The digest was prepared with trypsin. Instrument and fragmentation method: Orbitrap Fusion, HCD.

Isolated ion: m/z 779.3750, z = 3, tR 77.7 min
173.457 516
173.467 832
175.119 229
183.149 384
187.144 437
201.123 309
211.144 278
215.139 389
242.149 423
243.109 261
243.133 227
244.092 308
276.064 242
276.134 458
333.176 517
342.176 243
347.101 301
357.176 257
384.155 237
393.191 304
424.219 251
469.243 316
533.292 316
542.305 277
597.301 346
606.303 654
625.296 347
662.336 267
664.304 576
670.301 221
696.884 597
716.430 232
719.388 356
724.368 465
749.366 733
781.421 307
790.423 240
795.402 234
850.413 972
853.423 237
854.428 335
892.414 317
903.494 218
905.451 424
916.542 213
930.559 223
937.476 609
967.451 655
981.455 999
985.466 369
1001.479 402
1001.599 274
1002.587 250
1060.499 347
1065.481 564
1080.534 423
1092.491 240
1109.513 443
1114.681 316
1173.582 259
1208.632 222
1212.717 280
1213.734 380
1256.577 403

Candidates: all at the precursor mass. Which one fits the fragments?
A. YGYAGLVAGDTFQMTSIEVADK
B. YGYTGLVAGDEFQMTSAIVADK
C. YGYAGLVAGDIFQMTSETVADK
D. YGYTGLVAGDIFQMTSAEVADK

C
b and y ions that find a matching peak: 6 for A, 2 for B, 14 for C and 2 for D.

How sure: 99%
Ions assigned:
333.176  y3
533.292  y5
662.336  y6
749.366  y7
850.413  y8
981.455  y9
1109.513  y10
1256.577  y11
384.155  b3
625.296  b6
724.368  b7
795.402  b8
967.451  b10
1080.534  b11
1092.491  y10-NH3
597.301  a6
242.149  internal AGL
244.092  internal AGD
357.176  internal AGDI